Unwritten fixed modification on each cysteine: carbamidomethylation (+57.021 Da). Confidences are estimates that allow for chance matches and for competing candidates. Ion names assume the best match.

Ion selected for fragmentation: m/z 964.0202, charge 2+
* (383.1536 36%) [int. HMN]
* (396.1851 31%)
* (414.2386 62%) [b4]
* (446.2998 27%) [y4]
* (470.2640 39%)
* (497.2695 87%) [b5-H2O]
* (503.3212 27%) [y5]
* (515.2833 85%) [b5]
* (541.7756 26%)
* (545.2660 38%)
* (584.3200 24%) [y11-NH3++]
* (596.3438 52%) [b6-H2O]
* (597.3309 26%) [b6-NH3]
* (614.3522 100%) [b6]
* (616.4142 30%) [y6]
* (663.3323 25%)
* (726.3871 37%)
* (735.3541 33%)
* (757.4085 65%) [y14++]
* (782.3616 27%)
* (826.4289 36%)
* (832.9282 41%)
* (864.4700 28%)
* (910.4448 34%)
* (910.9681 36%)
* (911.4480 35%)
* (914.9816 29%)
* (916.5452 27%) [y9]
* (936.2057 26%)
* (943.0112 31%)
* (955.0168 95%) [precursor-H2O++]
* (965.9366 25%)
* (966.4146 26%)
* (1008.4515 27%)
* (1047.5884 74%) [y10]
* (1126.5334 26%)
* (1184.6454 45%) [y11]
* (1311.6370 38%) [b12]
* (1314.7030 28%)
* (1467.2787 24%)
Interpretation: VTNVTVEHMNSVLGSVLK
Certainty: 99%
Modifications: none
Formula: C83H143N23O27S
Monoisotopic mass: 1926.0244 Da
Precursor mass error: +0.7 ppm
Share of listed intensity explained: 56%
Bond coverage: 9 of 17
Neutral mass: 1926.026 Da
Stretches of unproven order: V1-V4, N10-V12, S15-K18

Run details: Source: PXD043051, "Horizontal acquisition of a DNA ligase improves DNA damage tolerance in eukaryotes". The sample was sourced from Adineta vaga. Conditions of this sample: material: whole animal soluble protein extract. Cleaved with trypsin. The peptides were measured on timsTOF Pro.